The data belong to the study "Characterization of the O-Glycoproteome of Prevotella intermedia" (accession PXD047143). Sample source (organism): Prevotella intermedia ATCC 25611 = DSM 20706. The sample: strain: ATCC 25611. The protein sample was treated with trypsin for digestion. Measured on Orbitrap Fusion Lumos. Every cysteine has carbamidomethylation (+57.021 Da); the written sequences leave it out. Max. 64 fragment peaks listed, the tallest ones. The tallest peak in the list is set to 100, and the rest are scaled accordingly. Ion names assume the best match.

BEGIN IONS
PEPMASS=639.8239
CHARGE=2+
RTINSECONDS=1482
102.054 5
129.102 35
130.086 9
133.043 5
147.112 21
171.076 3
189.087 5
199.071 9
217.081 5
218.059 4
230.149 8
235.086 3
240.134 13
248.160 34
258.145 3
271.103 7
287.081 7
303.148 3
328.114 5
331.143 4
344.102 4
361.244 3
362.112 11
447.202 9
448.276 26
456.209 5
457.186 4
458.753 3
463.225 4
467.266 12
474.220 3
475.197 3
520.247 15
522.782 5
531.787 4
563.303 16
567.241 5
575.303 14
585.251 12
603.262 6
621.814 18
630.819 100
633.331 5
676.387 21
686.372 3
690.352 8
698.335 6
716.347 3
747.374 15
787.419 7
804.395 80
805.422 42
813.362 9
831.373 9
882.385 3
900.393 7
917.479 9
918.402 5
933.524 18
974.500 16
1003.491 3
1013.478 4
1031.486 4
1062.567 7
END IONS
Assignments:
102.054	a_1
129.102	y_1-18
130.086	y_1-17
147.112	y_1
189.087	a_2
199.071	b_2-18
217.081	b_2
230.149	y_2-18
240.134	internal-EK-18
248.160	y_2
258.145	internal-EK
328.114	b_3-18
361.244	y_3
448.276	y_4
456.209	b_4-18
458.753	y_8-17^2
467.266	y_8^2
474.220	b_4
522.782	y_9-18^2
531.787	y_9^2
563.303	y_5
575.303	y_10^2
585.251	b_5-18
603.262	b_5
630.819	precursor-18^2
676.387	y_6
698.335	b_6-18
716.347	b_6
787.419	y_7-18
805.422	y_7
813.362	b_7-18
831.373	b_7
900.393	b_8-18
918.402	b_8
933.524	y_8
1003.491	a_9
1013.478	b_9-18
1031.486	b_9
1062.567	y_9
Putative peptide: ESEKEIDSLTK
Estimated confidence: very high, 99%
Other contenders: none found
Mods: none | Theoretical neutral mass: 1277.6351 Da | Explained intensity: 67% | Residues the ladder does not order: none
Another precursor seems to contribute: GSCGIGGGIGGGSSR/2 at m/z 639.80, with b_4 362.112, y_5 463.225, b_5 475.197, y_6 520.247, y_7 633.331, y_8 690.352, y_9 747.374, y_10 804.395, y_11 917.479, y_12 974.500